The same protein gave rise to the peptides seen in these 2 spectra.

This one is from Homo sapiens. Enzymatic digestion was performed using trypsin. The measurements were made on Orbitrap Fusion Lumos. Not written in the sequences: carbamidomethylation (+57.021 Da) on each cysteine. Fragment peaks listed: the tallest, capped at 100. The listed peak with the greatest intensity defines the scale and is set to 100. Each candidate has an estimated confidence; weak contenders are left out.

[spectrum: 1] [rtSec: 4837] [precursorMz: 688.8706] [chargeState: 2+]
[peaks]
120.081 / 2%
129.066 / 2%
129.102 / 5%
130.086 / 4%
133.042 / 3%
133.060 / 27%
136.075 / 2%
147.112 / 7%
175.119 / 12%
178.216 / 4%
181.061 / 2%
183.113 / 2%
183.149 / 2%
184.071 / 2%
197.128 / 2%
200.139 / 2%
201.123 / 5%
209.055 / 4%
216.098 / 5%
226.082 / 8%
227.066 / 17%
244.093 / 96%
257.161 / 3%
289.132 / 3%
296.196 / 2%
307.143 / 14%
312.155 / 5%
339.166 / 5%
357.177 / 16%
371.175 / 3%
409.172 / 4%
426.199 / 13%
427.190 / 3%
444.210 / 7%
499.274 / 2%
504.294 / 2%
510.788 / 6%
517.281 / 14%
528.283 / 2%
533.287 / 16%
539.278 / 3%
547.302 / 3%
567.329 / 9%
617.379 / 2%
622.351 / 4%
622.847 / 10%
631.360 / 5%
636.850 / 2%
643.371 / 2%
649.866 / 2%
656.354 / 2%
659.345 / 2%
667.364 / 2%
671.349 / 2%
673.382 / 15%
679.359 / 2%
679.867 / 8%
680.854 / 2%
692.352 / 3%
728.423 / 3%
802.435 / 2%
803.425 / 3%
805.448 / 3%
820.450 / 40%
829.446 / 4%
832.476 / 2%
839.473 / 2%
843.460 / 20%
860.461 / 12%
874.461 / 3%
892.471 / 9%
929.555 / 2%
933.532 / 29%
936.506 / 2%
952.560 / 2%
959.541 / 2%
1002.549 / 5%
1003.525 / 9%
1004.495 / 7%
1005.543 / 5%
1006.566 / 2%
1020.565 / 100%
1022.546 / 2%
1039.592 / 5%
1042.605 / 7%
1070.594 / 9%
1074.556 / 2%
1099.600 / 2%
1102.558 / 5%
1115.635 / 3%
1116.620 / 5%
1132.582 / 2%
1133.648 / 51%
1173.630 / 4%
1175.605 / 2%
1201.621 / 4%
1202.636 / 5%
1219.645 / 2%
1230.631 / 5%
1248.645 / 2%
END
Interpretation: DQLSLFRPLCK (prob. 0.99)
Peak assignments: 1020.565 is y8 | 244.093 is b2 | 1133.648 is y9 | 820.450 is y6 | 933.532 is y7 | 227.066 is b2-NH3 | 357.177 is b3 | 673.382 is y5 | 307.143 is y2 | 517.281 is y4 | 426.199 is b4-H2O | 860.461 is b7 | 622.847 is y10-NH3 2+ | 567.329 is y9 2+ | 1070.594 is b9 | 679.867 is precursor-H2O 2+ | 226.082 is b2-H2O | 147.112 is y1 | 1042.605 is a9 | 444.210 is b4 | 510.788 is y8 2+ | 631.360 is y10 2+ | 129.102 is y1-H2O | 339.166 is b3-H2O | 216.098 is a2 | 1002.549 is y8-H2O | 201.123 is internal-LS | 1230.631 is b10 | 1116.620 is y9-NH3 | 1202.636 is a10 | 130.086 is y1-NH3 | 622.351 is y10-H2O 2+ | 1115.635 is y9-H2O | 539.278 is b5-H2O | 133.042 is immonium C(cam) | 289.132 is y2-H2O | 371.175 is internal-PLC | 803.425 is y6-NH3 | 504.294 is internal-SLFR | 656.354 is y5-NH3 | 120.081 is immonium F | 183.113 is internal-LS-H2O

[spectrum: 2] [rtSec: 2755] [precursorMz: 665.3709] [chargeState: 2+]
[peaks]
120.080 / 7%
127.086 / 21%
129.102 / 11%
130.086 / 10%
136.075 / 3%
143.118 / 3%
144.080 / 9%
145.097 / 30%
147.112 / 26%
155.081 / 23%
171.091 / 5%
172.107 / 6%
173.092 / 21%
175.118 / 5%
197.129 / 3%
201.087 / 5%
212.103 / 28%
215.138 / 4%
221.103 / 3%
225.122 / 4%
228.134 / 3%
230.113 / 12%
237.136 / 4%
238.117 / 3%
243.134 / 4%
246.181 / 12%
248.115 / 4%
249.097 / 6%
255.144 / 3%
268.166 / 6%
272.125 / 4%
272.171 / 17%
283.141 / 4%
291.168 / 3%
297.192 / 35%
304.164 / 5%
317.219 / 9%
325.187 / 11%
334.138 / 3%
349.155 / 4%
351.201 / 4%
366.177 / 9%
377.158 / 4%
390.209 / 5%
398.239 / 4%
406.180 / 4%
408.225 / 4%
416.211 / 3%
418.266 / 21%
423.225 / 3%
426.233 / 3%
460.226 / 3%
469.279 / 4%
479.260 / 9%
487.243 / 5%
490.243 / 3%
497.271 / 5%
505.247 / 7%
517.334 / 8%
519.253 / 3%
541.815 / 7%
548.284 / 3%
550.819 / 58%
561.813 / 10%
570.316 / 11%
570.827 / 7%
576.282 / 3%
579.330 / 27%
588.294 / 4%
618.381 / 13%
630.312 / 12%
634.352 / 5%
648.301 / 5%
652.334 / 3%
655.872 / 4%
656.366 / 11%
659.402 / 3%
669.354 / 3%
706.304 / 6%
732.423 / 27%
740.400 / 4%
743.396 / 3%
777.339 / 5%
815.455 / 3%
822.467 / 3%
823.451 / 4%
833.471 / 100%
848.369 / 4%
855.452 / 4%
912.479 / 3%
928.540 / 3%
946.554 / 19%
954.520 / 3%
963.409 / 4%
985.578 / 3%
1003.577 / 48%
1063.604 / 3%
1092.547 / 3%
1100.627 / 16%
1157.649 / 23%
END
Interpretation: TAGPGLTNTVTAVK (prob. 0.99)
Peak assignments: 833.471 is y8 | 550.819 is y11 2+ | 1003.577 is y10 | 145.097 is a2 | 212.103 is b3-H2O | 732.423 is y7 | 579.330 is y12 2+ | 147.112 is y1 | 1157.649 is y12 | 155.081 is b2-H2O | 173.092 is b2 | 418.266 is y4 | 946.554 is y9 | 1100.627 is y11 | 618.381 is y6 | 246.181 is y2 | 230.113 is b3 | 129.102 is y1-H2O | 325.187 is internal-GPGL | 656.366 is precursor-H2O 2+ | 130.086 is y1-NH3 | 317.219 is y3 | 366.177 is b5-H2O | 479.260 is b6-H2O | 517.334 is y5 | 541.815 is y11-H2O 2+ | 268.166 is internal-PGL | 497.271 is b6 | 283.141 is internal-AGPG | 469.279 is a6 | 215.138 is internal-LT | 197.129 is internal-LT-H2O | 815.455 is y8-H2O | 912.479 is b10 | 416.211 is internal-TNTV | 928.540 is y9-H2O

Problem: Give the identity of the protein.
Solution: 2-hydroxyacyl-CoA lyase 2 (ILVBL, A1L0T0).

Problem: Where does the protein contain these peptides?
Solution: TAGPGLTNTVTAVK (121-134), DQLSLFRPLCK (164-174).

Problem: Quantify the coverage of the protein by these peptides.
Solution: 25 of its 632 residues (4%).